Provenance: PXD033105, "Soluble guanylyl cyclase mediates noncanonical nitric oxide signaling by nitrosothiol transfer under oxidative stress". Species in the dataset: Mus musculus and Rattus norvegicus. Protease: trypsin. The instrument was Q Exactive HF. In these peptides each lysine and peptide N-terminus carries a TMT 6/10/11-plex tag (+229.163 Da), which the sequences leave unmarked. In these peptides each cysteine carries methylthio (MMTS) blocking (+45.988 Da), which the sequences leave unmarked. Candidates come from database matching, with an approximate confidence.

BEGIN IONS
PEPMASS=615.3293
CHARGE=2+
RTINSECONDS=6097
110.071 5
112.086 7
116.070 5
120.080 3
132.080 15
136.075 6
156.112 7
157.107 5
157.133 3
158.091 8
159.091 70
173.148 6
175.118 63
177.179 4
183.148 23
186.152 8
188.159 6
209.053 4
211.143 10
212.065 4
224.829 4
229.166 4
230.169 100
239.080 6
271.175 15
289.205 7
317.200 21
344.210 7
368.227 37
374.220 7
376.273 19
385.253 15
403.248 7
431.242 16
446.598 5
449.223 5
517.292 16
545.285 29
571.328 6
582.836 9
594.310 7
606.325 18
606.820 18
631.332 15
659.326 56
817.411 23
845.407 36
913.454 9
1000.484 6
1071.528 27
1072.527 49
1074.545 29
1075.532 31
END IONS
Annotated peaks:
y1 +R 175.12
y3 +PL 385.25
y4 +W 571.33
y8 913.45
b1 +S 317.20
b2 +G 374.22
b3 +G 431.24
b4 +N 545.29
b5 +N 659.33
b6 +W 845.41
y1-H2O 157.11
y1-NH3 158.09
y2-NH3 271.18
y3-NH3 368.23
a1 289.21
a3 403.25
a4 517.29
a5 631.33
a6 817.41
p-H2O 2+ 606.33
p-NH3 2+ 606.82
internal PL-CO 183.15
internal PL 211.14
immonium R-NH3 112.09
immonium W 159.09
tag ion 230.17
Proposed peptide: SGGNNWPLR, 99%
Chemical formula: C51[13C]4H85N16[15N]O15; Precursor mass error: -6.1 ppm; Cleavages seen: 7 of 8; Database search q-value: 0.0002